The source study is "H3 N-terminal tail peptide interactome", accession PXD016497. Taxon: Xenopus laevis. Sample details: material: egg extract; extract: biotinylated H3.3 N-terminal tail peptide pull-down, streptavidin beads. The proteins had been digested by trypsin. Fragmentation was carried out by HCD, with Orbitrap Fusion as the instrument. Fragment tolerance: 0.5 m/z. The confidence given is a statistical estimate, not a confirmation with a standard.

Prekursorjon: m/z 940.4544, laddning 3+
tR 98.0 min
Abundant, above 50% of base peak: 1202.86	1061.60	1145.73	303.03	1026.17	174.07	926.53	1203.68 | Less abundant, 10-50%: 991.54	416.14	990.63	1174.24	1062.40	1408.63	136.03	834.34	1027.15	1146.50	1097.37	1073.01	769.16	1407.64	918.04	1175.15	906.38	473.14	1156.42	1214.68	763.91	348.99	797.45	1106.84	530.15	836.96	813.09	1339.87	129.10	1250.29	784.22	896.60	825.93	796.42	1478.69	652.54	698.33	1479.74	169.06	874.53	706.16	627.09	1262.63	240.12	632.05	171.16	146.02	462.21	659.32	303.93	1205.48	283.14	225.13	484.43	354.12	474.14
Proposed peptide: [Acetyl]-MELGGPAAAGDTDIAGQQLFKDELSDK
Est. probability: 0.99
Lower-ranked matches: none
Modified residues: acetylation on the N-terminus
Molecular formula: C120H191N31O45S
Error: +2.9 ppm
Explained intensity: 53%
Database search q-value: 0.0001
Observed mass: 2818.341 Da
Interpreted peaks: 129.10 -> y1-H2O, 146.02 -> a1, 174.07 -> b1, 303.03 -> b2, 348.99 -> y3, 354.12 -> y6++, 416.14 -> b3, 462.21 -> y4, 473.14 -> b4, 530.15 -> b5, 627.09 -> b6, 698.33 -> b7, 706.16 -> y6, 769.16 -> b8, 796.42 -> y14++, 834.34 -> y7, 990.63 -> y18++, 1026.17 -> y19++, 1061.60 -> y20++, 1097.37 -> y21++, 1145.73 -> y22++, 1174.24 -> y23++, 1202.86 -> y24++, 1205.48 -> y10-NH3, 1250.29 -> y25-H2O++, 1407.64 -> y12, 1478.69 -> y13, 1479.74 -> y13 13C